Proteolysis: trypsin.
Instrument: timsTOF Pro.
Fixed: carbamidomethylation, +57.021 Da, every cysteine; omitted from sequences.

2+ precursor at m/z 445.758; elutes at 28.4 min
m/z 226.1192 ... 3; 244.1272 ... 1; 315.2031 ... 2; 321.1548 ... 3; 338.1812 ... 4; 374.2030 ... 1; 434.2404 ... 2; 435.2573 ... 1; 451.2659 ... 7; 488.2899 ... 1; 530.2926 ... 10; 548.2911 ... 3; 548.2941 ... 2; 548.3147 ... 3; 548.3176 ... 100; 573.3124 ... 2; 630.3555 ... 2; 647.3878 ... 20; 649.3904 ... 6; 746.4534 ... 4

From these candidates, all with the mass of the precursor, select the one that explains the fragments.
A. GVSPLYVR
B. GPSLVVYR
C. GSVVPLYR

It's C: GSVVPLYR. How many b and y ions match? 2 for A, 2 for B and 6 for C.

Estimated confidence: 99%
Labelled peaks:
  226.1192 b3-18
  244.1272 b3
  321.1548 y2-17
  338.1812 y2
  434.2404 y3-17
  451.2659 y3
  548.3176 y4
  630.3555 y5-17
  647.3878 y5
  746.4534 y6